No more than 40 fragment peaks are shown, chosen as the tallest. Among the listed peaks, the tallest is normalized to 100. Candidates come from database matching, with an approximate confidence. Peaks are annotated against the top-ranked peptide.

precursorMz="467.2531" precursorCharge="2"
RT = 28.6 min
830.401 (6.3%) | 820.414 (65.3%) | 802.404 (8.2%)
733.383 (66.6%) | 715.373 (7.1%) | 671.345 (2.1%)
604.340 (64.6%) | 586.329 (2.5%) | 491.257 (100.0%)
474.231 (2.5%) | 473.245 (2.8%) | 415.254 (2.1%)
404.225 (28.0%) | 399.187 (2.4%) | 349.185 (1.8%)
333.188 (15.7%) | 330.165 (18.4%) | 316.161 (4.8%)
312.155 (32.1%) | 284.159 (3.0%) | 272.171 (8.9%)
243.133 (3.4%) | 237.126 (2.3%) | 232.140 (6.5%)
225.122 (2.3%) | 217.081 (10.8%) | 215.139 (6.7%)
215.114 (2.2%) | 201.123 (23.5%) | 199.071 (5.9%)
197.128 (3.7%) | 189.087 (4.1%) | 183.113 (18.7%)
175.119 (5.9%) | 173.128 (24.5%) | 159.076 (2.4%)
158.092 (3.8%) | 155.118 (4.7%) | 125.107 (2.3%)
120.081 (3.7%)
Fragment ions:
491.257 y5
733.383 y7
820.414 y8
604.340 y6
312.155 b3-H2O
404.225 y4
173.128 a2
201.123 b2
183.113 b2-H2O
330.165 b3
333.188 y3
217.081 internal SE
802.404 y8-H2O
715.373 y7-H2O
215.139 internal EL-CO
232.140 y2
199.071 internal SE-H2O
175.119 y1
316.161 y3-NH3
189.087 internal SE-CO
158.092 y1-NH3
243.133 internal EL
473.245 y5-H2O
474.231 y5-NH3
586.329 y6-H2O
159.076 internal SA
225.122 internal EL-H2O
237.126 y5-H2O++
215.114 y2-NH3
Leading candidate: LSELSATGR, secure, 99%
Formula: C38H68N12O15 | Theoretical neutral mass: 932.4927 Da | Bond coverage: 8 of 8 | Protein: Protein Z-dependent protease inhibitor (SERPINA10, Q9UK55)

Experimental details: The sample is from Homo sapiens. Fragmentation technique: HCD.